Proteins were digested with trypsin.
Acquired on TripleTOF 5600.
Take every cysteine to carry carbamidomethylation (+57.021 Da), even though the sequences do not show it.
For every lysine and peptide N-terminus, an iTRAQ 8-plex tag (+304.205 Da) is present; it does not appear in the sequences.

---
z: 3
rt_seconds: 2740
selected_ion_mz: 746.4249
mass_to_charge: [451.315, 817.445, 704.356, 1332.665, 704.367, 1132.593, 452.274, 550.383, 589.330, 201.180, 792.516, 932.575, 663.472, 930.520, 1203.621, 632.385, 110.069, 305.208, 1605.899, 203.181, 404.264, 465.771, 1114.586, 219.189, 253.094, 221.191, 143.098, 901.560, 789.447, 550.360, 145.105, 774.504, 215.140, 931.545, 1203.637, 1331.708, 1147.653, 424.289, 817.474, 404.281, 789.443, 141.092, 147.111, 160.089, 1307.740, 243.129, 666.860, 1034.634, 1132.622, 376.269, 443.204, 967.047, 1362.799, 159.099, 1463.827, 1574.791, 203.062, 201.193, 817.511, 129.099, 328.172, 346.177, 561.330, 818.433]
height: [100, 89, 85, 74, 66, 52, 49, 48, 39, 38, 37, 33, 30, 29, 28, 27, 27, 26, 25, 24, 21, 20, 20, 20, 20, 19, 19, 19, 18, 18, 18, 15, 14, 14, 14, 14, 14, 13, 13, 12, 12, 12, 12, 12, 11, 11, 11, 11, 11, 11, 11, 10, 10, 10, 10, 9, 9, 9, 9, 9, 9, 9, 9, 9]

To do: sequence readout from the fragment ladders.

Precursor record: m/z 746.4249 | charge 3+ | neutral mass 2236.253 Da.

y-ion ladder, read starting at the C-terminus, from H2O plus a proton (19.018):
y1 451.315: +432.297 = K(+304.21)
y2 550.383: +99.068 = V
y3 663.472: +113.089 = L/I
y4 792.516: +129.044 = E
y6 1034.634: +242.118 = a gap (could be E + L/I, or N + Q, in either order)
y ion 1307.740: +273.106 = a gap (could be C(+57.02) + L/I, or S + W, in either order)
The whole peptide (MH+) lies 929.52 above the last y ion, matching a gap of unknown composition

From the N-terminus, the b series, with one proton (1.007) as its origin:
b1 452.274: +451.267 = F with the terminal +304.21
b2 589.330: +137.056 = H
b3 704.367: +115.037 = D
b4 817.445: +113.078 = L/I
b5 930.520: +113.075 = L/I
b7 1132.593: +202.073 = a gap (could be A + M, or D + S, in either order)
b8 1203.637: +71.044 = A
b9 1332.665: +129.028 = E
b11 1574.791: +242.126 = a gap (could be E + L/I, in either order)
Mass difference, last b ion to MH+ minus H2O: 644.46 = a gap of unknown composition

Joining the ladders at b 1332.665 and y 792.516: 113.09 = L/I

Partial sequence: FHDLL[gap 202.073]AELELVK. L = Leu or Ile.

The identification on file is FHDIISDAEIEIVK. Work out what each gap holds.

202.073 Da is SD, whose residues add up to 202.059.
The peptide's calculated mass is 2236.256 Da.

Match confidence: 99%
Fragment ions:
451.32 y1
550.38 y2
663.47 y3
792.52 y4
1034.63 y6
1307.74 y9
452.27 b1
589.33 b2
704.37 b3
817.45 b4
930.52 b5
465.77 b5²⁺
1132.59 b7
1203.64 b8
1332.67 b9
1574.79 b11
774.50 y4-H2O
1114.59 b7-H2O
424.29 a1
789.45 a4
253.09 int(HD)
110.07 imm H